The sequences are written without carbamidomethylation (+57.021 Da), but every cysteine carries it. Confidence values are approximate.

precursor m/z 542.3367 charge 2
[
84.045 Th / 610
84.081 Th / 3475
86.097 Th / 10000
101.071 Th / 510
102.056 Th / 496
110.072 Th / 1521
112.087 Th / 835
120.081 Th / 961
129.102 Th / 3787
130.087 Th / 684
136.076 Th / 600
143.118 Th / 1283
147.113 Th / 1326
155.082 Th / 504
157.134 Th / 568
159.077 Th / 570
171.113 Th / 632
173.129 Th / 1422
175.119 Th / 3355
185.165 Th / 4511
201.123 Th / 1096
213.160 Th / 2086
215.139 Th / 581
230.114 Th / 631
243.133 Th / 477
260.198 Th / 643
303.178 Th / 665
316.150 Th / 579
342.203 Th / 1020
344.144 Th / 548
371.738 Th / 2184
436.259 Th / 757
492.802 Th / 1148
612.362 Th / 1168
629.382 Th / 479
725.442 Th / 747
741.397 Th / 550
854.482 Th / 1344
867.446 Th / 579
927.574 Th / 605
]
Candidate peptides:
#1 VLELGLQRR	50%
#2 VIELGLQRR	50%
Matched peaks (top candidate):
- 86.097: imm L/I
- 185.165: a2
- 175.119: y1
- 371.738: y6++
- 213.160: b2
- 854.482: y7-NH3
- 143.118: internal-LG-CO
- 612.362: y5-NH3
- 492.802: y8++
- 342.203: b3
- 112.087: imm R-NH3
- 436.259: y7++
- 725.442: y6-NH3
- 171.113: internal-LG
- 84.045: imm E-H2O
- 215.139: internal-LE-CO
- 101.071: imm Q
- 102.056: imm E
- 629.382: y5
- 243.133: internal-LE

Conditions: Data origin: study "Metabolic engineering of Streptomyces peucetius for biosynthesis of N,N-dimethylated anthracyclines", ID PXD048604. This sample is of Streptomyces peucetius subsp. caesius origin. Proteolysis: trypsin. Peptides were fragmented with HCD and the spectra were recorded on Q Exactive HF.